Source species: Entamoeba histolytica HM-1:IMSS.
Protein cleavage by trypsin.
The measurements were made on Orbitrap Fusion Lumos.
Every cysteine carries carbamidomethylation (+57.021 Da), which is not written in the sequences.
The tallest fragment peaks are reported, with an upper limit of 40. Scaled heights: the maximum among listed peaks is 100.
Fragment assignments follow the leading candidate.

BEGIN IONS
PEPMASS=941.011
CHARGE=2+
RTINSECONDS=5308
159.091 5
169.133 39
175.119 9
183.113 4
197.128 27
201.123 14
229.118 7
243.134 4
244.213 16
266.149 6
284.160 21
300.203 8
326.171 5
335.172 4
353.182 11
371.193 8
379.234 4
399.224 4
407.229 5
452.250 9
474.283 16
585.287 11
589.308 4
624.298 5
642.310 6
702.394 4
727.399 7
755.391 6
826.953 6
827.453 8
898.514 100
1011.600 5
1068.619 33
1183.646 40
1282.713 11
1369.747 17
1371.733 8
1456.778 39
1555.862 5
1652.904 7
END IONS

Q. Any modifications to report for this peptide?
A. No reportable modification.

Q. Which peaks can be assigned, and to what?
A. 159.091 is W immonium; 169.133 is internal-VP-CO; 175.119 is y1; 197.128 is internal-VP; 201.123 is a2; 229.118 is b2; 266.149 is internal-PVS-H2O; 284.160 is internal-PVS; 326.171 is b3; 371.193 is internal-PVSS; 407.229 is b4-H2O; 474.283 is y3; 585.287 is internal-PVSSVD; 589.308 is y4; 702.394 is y5; 826.953 is y15(2+); 827.453 is y15(2+) 13C; 898.514 is y7; 1011.600 is y8; 1068.619 is y9; 1183.646 is y10; 1282.713 is y11; 1369.747 is y12; 1456.778 is y13; 1652.904 is y15

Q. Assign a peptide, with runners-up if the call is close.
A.
1) EVPVSSVDGIPVLDWIR - 0.99

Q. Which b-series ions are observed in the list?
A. b2 and b3.

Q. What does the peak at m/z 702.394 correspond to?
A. The peak at m/z 702.394 is the ion y5, which here means the last 5 residues (LDWIR), charge 1+.

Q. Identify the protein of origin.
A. Uncharacterized protein (EHI_118070, C4LYZ1), residues 170 to 186.